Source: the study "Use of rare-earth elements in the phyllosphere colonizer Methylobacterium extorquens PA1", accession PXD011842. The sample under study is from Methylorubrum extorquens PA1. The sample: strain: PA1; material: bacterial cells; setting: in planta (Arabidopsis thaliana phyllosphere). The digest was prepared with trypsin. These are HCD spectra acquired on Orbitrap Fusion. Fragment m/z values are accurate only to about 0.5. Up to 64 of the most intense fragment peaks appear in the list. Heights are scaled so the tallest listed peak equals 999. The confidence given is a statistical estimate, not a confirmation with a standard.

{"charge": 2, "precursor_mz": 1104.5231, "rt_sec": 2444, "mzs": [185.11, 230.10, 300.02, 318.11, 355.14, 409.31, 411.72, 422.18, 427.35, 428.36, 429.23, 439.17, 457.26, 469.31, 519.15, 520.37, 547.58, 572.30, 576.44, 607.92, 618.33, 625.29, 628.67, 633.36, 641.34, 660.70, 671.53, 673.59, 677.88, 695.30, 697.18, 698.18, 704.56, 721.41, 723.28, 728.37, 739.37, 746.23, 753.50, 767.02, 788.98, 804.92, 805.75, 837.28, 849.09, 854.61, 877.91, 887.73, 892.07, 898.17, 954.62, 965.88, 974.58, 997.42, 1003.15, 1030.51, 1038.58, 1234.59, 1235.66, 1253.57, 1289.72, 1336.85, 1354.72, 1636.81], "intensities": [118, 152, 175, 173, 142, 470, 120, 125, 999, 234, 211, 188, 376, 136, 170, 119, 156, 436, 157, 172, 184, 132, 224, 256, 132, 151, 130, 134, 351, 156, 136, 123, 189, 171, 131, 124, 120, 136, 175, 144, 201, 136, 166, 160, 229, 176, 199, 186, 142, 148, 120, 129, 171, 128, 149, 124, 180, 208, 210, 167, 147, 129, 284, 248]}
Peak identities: 230.10 is y2 +NP; 572.30 is y6; 854.61 is y9 +PAN; 974.58 is y20²⁺; 695.30 is b6; 1253.57 is b12; 1354.72 is b13 +T; 677.88 is b13²⁺; 1636.81 is b16 +PAN; 457.26 is y5-H2O; 739.37 is y8-H2O; 1235.66 is b12-H2O
Possible identities: {"M[+15.9949]LPHSLGGQSQTTPANPSASNP": "high"}
Modifications: oxidation on M1
Theoretical neutral mass: 2207.0277 Da
Mass error: +1.8 ppm
Share of listed intensity explained: 23%
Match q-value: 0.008